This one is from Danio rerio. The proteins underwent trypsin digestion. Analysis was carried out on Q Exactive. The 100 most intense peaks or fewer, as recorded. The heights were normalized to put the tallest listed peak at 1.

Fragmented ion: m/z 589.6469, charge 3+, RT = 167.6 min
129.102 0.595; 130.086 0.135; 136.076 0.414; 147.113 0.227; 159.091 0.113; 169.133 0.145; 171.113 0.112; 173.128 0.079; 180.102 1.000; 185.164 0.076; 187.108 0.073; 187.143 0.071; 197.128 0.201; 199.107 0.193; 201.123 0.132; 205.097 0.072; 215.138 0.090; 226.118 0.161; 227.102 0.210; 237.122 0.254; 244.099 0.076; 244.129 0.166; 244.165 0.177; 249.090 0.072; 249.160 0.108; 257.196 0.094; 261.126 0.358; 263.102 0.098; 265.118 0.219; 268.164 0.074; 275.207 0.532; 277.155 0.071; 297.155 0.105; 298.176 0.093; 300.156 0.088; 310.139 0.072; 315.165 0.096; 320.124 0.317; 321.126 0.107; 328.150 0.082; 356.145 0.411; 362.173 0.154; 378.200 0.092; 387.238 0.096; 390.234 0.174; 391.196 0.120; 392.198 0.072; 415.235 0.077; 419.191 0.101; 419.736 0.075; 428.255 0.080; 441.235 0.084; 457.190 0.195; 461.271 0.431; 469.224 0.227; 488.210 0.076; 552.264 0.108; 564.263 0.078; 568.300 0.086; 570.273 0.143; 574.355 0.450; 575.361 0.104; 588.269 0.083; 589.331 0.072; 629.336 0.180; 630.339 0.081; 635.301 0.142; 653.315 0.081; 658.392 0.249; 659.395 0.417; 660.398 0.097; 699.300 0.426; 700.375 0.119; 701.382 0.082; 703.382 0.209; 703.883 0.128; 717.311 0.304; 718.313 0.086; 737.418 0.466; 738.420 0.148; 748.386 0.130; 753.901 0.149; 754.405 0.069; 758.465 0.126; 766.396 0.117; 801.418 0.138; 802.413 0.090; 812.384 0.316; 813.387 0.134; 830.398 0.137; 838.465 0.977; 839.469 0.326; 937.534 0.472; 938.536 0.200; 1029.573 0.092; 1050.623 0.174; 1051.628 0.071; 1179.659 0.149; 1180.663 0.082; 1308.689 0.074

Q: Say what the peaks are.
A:
m/z 147.11: y1 +K
m/z 275.21: y2 +K
m/z 390.23: y3 +D
m/z 461.27: y4 +A
m/z 574.36: y5 +I
m/z 737.42: y6 +Y
m/z 838.47: y7 +T
m/z 419.74: y7++
m/z 937.53: y8 +V
m/z 1050.62: y9 +I
m/z 1179.66: y10 +E
m/z 703.38: y12++ +PE
m/z 753.90: y13++ +T
m/z 261.13: b2 +LM[+15.9949]
m/z 362.17: b3 +T
m/z 717.31: b6 +PEE
m/z 830.40: b7 +I
m/z 129.10: y1-H2O
m/z 130.09: y1-NH3
m/z 257.20: y2-H2O
m/z 187.11: y3-NH3++
m/z 197.13: b2-CH4SO
m/z 298.18: b3-CH4SO
m/z 653.32: b6-CH4SO
m/z 699.30: b6-H2O
m/z 766.40: b7-CH4SO
m/z 812.38: b7-H2O
m/z 171.11: internal TP-CO
m/z 173.13: internal VT-CO
m/z 199.11: internal TP
m/z 201.12: internal VT
m/z 227.10: internal PE
m/z 237.12: internal TY-CO
m/z 244.13: internal DK
m/z 249.09: internal M[+15.9949]T
m/z 249.16: internal YI-CO
m/z 265.12: internal TY
m/z 277.16: internal YI
m/z 300.16: internal IAD
m/z 310.14: internal TPE-H2O
m/z 315.17: internal ADK
m/z 328.15: internal TPE
m/z 356.15: internal PEE
m/z 378.20: internal TYI
m/z 457.19: internal TPEE
m/z 568.30: internal PEEIV
m/z 136.08: immonium Y
m/z 575.36: y5 M+1
m/z 703.88: y12++ M+1
m/z 718.31: b6 M+1
m/z 738.42: y6 M+1
m/z 754.41: y13++ M+1
m/z 813.39: b7-H2O M+1
m/z 839.47: y7 M+1
m/z 938.54: y8 M+1
m/z 1051.63: y9 M+1
m/z 1180.66: y10 M+1

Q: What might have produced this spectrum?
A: {"LM[+15.9949]TPEEIVTYIADKK": 0.99}

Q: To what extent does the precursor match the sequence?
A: With a calculated m/z of 589.6463, the error comes to +1.0 ppm.

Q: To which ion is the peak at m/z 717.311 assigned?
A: m/z 717.311 is labelled b6, which refers to the first 6 residues (LMTPEE), charge 1+.

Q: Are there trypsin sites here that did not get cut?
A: The missed-cleavage count is 1, with no cut after K14.